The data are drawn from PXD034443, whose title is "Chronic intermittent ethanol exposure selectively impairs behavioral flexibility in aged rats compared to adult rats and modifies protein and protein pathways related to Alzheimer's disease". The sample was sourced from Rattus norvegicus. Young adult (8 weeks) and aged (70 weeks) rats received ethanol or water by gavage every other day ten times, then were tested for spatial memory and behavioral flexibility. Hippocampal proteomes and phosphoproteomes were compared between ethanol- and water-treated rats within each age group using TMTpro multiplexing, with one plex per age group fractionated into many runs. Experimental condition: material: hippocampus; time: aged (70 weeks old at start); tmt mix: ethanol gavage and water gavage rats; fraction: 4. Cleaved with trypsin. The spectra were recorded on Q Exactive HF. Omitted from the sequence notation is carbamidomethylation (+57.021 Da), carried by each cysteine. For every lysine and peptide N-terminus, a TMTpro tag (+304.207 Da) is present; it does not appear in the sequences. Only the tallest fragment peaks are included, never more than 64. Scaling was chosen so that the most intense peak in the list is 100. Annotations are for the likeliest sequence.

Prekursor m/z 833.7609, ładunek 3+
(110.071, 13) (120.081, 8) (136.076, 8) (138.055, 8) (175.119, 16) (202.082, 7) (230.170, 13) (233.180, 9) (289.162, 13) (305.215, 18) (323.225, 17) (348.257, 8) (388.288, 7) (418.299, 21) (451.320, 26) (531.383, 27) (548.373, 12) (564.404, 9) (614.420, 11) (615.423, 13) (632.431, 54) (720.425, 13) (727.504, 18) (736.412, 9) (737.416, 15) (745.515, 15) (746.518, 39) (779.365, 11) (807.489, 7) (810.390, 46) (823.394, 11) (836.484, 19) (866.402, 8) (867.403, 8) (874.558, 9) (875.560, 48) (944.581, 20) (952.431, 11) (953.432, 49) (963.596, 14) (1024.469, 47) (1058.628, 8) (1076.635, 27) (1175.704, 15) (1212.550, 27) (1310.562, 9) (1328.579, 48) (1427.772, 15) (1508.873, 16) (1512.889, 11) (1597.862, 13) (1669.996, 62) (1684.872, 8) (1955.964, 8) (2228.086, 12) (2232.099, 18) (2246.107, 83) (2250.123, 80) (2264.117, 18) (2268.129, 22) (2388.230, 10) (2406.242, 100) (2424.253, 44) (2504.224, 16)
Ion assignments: 175.119: y1; 289.162: y2; 305.215: whole tag; 418.299: b1; 531.383: b2; 614.420: b3-H2O; 632.431: b3; 727.504: b4-H2O; 745.515: b4; 874.558: b5
Proposed peptide: ILTLESNVDSTASSSCQINR
Estimated probability: 90%
Modified residues: only the fixed ones
Chemical formula: C96[13C]7H176N28[15N]2O39S
Theoretical neutral mass: 2498.2607 Da
Share of listed intensity explained: 14%
From protein: Striatin (Strn, P70483)
Observed mass: 2498.261 Da